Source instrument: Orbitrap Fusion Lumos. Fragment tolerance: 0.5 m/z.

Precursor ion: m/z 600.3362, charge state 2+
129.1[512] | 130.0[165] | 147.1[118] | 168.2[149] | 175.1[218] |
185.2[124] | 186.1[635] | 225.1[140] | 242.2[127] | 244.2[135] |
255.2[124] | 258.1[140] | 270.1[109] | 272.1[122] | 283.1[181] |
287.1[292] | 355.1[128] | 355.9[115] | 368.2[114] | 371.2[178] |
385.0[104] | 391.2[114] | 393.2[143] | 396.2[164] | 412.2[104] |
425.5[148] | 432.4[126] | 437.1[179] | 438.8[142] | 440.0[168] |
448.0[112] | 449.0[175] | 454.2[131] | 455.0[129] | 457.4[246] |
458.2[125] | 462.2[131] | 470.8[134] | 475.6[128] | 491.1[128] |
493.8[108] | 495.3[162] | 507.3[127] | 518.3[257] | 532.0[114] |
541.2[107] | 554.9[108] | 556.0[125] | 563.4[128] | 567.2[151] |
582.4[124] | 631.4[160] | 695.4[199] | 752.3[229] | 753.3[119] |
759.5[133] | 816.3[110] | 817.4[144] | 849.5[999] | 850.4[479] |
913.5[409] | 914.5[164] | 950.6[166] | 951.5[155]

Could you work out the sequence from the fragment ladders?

The precursor is at m/z 600.3362, its charge is 2+, and its neutral mass is 1198.658 Da.

The y series is read from the C-terminus and starts from water plus a proton (19.018):
y1 175.1: +156.1 = R
y2 272.1: +97.0 = P
y4 518.3: +246.2 = a gap that could be D + M, or F + V, or M(+15.99) + V
y5 631.4: +113.1 = L/I
y6 759.5: +128.1 = K/Q
y7 816.3: +56.8 = G
y8 913.5: +97.2 = P
From the last y ion to the intact peptide (MH+): 286.2 = a stretch that the mass alone does not identify

b series, N-terminal residue first, counted from a proton (1.007):
b2 186.1: +185.1 = a gap that could be A + N, or G + K/Q
b3 287.1: +101.0 = T

What the steps support is (185.1 Da)TPG(K/Q)L(246.2 Da)PR; they leave the rest open. L = Leu or Ile.

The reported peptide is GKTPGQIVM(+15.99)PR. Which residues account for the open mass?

Gap 185.1 -> GK (185.116)
Gap 246.2 -> VM(+15.99) (246.104)
The peptide's calculated mass is 1198.649 Da.

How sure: 0.99
Peak labels:
b(2)-H2O: 168.2
y(1): 175.1
b(2): 186.1
y(2)-NH3: 255.2
b(3)-NH3: 270.1
y(2): 272.1
b(3): 287.1
y(8)²⁺: 457.4
y(4): 518.3
y(5): 631.4
y(6): 759.5
y(7): 816.3
y(8): 913.5
y(8) isotope: 914.5